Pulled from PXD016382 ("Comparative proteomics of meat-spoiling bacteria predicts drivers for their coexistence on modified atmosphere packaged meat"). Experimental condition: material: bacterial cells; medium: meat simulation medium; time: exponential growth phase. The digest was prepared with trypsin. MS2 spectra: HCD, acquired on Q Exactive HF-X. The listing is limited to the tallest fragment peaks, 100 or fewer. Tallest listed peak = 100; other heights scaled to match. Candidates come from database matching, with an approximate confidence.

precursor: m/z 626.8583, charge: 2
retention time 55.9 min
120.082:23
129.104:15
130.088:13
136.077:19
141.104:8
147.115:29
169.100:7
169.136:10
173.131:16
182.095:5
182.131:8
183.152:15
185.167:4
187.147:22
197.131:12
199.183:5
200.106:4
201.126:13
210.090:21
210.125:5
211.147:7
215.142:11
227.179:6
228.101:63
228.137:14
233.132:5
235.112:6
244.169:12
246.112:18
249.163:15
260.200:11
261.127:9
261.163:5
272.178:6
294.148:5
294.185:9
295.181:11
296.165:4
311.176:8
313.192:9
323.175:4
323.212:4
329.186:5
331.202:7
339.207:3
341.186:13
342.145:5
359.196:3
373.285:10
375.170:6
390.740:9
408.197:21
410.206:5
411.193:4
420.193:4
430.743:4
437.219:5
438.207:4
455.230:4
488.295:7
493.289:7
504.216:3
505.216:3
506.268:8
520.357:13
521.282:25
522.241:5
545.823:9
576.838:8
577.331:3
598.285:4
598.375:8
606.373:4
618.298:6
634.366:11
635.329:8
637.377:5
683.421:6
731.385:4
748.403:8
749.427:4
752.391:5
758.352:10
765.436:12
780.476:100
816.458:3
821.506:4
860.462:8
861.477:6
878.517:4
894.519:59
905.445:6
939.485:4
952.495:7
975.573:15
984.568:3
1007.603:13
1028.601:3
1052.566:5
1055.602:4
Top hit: GSTLNPYFLIK (firm)
Modified residues: none; Elemental formula: C60H93N13O16; Monoisotopic mass: 1251.6863 Da; Cleavages seen: 8 of 10; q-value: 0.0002; Protein: DUF2829 domain-containing protein (RAK27_14915, A0AAW9JTU2); Stretches of unproven order: G1-T3
Annotation: [(780.476, "y6"), (228.101, "b3-18"), (894.519, "y7"), (147.115, "y1"), (521.282, "PYFL internal"), (120.082, "F immonium"), (408.197, "PYF internal"), (136.077, "Y immonium"), (246.112, "b3"), (129.104, "y1-18"), (341.186, "b4-18"), (520.357, "y4"), (1007.603, "y8"), (130.088, "y1-17"), (634.366, "PYFLI internal"), (260.200, "y2"), (373.285, "y3"), (390.740, "y6^2"), (545.823, "y9-18^2"), (311.176, "TLN-18 internal"), (331.202, "a4"), (375.170, "NPY internal"), (683.421, "y5"), (329.186, "TLN internal"), (522.241, "NPYF internal"), (455.230, "b5-18"), (359.196, "b4")]